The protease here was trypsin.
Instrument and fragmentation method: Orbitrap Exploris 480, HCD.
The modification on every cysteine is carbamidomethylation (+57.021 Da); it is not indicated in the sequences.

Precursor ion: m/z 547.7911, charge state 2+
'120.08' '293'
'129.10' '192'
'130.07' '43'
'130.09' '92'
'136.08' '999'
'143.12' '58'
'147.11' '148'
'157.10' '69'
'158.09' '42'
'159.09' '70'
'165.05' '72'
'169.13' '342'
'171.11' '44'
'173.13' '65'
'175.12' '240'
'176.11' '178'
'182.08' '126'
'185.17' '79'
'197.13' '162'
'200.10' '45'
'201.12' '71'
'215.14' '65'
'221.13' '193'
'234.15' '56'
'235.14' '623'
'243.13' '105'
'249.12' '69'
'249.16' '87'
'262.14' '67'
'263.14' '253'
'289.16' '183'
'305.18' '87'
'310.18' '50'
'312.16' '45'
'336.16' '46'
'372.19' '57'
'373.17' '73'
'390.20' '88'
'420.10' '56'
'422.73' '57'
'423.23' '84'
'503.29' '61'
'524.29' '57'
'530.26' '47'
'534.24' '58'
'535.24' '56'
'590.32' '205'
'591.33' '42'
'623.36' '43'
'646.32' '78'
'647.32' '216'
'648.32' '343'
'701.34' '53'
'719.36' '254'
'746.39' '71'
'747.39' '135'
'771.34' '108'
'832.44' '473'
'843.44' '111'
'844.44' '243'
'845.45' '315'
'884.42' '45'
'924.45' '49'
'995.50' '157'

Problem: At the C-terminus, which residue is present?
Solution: Lysine, K.

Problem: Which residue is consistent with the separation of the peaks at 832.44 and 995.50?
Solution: The gap equals 163.06 and corresponds to tyrosine (Y), which has a residue mass of 163.06.

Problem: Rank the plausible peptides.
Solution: VYLESLQDK (very high, 99%)

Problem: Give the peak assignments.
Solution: 147.11 is y1, 262.14 is y2, 390.20 is y3, 503.29 is y4, 590.32 is y5, 719.36 is y6, 832.44 is y7, 995.50 is y8, 263.14 is b2, 129.10 is y1-H2O, 130.09 is y1-NH3, 372.19 is y3-H2O, 373.17 is y3-NH3, 701.34 is y6-H2O, 235.14 is a2, 173.13 is internal SL-CO, 201.12 is internal SL, 215.14 is internal LE-CO, 243.13 is internal LE, 136.08 is Imm-Y